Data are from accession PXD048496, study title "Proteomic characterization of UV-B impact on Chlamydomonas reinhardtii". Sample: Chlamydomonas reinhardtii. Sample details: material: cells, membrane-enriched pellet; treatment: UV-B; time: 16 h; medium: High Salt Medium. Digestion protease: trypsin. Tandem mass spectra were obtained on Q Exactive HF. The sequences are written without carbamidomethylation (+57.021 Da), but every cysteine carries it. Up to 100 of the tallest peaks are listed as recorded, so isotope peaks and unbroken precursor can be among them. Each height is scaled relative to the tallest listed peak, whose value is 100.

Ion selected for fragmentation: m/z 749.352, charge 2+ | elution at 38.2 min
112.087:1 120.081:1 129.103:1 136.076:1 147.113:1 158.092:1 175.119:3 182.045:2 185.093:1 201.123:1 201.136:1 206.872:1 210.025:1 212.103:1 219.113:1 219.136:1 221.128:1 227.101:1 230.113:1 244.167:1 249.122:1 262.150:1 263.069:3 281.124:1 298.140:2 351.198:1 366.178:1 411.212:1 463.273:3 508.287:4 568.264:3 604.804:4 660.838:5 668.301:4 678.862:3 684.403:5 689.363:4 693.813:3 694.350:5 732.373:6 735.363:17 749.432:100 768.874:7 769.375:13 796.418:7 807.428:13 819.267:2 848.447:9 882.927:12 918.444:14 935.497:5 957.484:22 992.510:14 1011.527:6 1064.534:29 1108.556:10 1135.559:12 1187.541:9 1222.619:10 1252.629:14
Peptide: AGM[Oxidation]SAEQIADFVSR [near certain]
PTMs: oxidation on M3; Formula: C62H100N18O23S; Cleavages seen: 9 of 13; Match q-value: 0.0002; Taxon: Chlamydomonas reinhardtii
Marked peaks:
- Imm-R-NH3, 112.087
- Imm-F, 120.081
- y1-NH3+, 158.092
- y1+, 175.119
- b3-CH4SO+, 212.103
- y2+, 262.150
- y4+, 508.287
- y6+, 694.350
- y7+, 807.428
- y8+, 935.497
- y9+, 1064.534
- y10+, 1135.559
- y11+, 1222.619